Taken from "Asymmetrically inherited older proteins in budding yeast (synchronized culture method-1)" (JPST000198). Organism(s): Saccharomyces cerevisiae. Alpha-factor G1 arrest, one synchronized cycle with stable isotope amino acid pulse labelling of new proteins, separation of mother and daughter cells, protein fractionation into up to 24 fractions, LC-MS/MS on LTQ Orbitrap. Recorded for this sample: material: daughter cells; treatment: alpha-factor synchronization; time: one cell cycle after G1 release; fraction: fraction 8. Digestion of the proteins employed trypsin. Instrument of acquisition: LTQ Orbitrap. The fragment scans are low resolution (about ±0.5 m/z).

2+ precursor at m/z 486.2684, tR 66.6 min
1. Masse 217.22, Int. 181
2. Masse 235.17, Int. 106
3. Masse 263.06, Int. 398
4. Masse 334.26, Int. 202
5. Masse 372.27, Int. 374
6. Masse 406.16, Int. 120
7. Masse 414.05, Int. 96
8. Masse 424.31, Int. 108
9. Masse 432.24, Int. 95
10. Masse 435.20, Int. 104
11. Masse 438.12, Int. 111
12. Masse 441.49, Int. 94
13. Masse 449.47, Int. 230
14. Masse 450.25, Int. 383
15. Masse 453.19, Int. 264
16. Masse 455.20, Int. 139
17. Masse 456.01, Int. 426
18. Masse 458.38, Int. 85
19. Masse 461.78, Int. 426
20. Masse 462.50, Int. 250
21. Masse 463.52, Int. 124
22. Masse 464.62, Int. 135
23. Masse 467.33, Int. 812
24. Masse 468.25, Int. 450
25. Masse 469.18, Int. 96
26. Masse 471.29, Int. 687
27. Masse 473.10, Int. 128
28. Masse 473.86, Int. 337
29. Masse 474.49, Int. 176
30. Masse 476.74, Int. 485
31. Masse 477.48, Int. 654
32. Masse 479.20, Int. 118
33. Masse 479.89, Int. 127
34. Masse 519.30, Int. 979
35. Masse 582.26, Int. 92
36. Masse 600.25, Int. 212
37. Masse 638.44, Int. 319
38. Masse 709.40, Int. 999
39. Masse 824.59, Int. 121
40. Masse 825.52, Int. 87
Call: FDALFPQK[Label:13C(6)]
Reliability: 0.30
Neutral mass: 970.522 Da
Labelled peaks:
- a2, 235.17
- b2, 263.06
- b3, 334.26
- parent-H2O²⁺, 477.48
- y5, 638.44
- y6, 709.40
- y7, 824.59